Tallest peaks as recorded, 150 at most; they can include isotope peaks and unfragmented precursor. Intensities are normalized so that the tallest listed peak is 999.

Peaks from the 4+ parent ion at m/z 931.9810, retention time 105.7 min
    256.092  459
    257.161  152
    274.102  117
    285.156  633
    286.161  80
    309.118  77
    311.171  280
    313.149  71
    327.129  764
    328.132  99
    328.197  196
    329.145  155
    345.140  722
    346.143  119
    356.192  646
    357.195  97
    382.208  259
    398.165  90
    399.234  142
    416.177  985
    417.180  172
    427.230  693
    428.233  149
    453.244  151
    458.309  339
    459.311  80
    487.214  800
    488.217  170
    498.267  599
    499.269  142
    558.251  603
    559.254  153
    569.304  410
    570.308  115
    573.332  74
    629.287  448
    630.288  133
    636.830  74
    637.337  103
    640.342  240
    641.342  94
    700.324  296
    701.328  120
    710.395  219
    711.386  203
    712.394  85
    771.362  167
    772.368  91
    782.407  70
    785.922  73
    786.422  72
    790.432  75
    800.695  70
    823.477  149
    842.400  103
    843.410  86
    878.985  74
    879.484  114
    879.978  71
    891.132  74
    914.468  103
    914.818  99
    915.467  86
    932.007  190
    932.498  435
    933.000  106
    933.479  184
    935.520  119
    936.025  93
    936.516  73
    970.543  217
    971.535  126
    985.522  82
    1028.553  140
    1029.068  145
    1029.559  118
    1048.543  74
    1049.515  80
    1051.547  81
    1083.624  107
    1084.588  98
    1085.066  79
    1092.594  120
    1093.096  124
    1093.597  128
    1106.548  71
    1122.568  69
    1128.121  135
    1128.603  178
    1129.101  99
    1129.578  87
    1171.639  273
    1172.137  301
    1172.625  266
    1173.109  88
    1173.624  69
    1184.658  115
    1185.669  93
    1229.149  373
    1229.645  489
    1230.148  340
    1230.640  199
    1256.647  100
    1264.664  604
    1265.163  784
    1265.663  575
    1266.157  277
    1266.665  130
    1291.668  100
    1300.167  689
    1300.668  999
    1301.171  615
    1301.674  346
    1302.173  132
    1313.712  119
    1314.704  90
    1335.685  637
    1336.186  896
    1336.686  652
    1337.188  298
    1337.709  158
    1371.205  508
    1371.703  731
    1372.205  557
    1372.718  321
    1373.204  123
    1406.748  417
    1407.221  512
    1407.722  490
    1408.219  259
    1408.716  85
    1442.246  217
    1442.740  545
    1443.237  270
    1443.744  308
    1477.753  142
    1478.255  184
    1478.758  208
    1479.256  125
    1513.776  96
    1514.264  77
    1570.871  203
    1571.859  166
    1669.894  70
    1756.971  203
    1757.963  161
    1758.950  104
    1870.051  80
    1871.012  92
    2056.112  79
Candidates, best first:
  (ac)-GSSAAAAAAAAAAAAAADSAQWLSVKEETIFLHDGLIR	0.99
Elemental formula: C163H258N46O54
Error: +2.5 ppm
Explained intensity: 70%
Bond coverage: 32 of 37
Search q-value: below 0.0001
Protein match: HECT domain E3 ubiquitin protein ligase 4 (Hectd4, E9Q2E4)
Species: Mus musculus
Precursor neutral mass: 3723.895 Da
Residues whose order the peaks leave open: G1-S3, G35-R38
Identified fragments: {"458.31": "y4+", "573.33": "y5+", "710.40": "y6+", "823.48": "y7+", "970.54": "y8+", "1083.62": "y9+", "1184.66": "y10+", "1313.71": "y11+", "1442.74": "y12+", "1570.87": "y13+", "785.92": "y13++", "1669.89": "y14+", "1756.97": "y15+", "878.99": "y15++", "1870.05": "y16+", "935.52": "y16++", "2056.11": "y17+", "1028.55": "y17++", "1092.59": "y18++", "1128.12": "y19++", "1171.64": "y20++", "1229.15": "y21++", "1264.66": "y22++", "1300.17": "y23++", "1335.69": "y24++", "1371.21": "y25++", "914.47": "y25+++", "1406.75": "y26++", "1442.25": "y27++", "1477.75": "y28++", "985.52": "y28+++", "274.10": "b3+", "345.14": "b4+", "416.18": "b5+", "487.21": "b6+", "558.25": "b7+", "629.29": "b8+", "700.32": "b9+", "771.36": "b10+", "842.40": "b11+", "1051.55": "b33+++", "1291.67": "y23-NH3++", "256.09": "b3-H2O+", "327.13": "b4-H2O+", "398.17": "b5-H2O+", "285.16": "internal AAAA", "329.15": "internal AAAD", "499.27": "internal AQWL", "286.16": "internal AAAA iso1", "328.13": "b4-H2O+ iso1", "346.14": "b4+ iso1", "417.18": "b5+ iso1", "459.31": "y4+ iso1", "488.22": "b6+ iso1", "559.25": "b7+ iso1", "630.29": "b8+ iso1", "701.33": "b9+ iso1", "772.37": "b10+ iso1", "786.42": "y13++ iso1", "843.41": "b11+ iso1", "879.48": "y15++ iso1", "879.98": "y15++ iso2", "936.03": "y16++ iso1", "1093.10": "y18++ iso1", "1093.60": "y18++ iso2", "1172.14": "y20++ iso1", "1185.67": "y10+ iso1", "1229.65": "y21++ iso1", "1230.15": "y21++ iso2", "1230.64": "y21++ iso3", "1265.16": "y22++ iso1", "1265.66": "y22++ iso2", "1266.16": "y22++ iso3", "1300.67": "y23++ iso1", "1301.17": "y23++ iso2", "1301.67": "y23++ iso3", "1314.70": "y11+ iso1", "1336.19": "y24++ iso1", "1336.69": "y24++ iso2", "1337.19": "y24++ iso3", "1371.70": "y25++ iso1", "1372.21": "y25++ iso2", "1372.72": "y25++ iso3", "1443.74": "y12+ iso1", "1478.26": "y28++ iso1", "1478.76": "y28++ iso2", "1479.26": "y28++ iso3", "1757.96": "y15+ iso1"}

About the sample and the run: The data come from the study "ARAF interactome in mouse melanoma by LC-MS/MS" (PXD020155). The sample originates from Mus musculus. The proteins had been digested by trypsin. Fragment spectra were generated by HCD and measured on Q Exactive HF-X.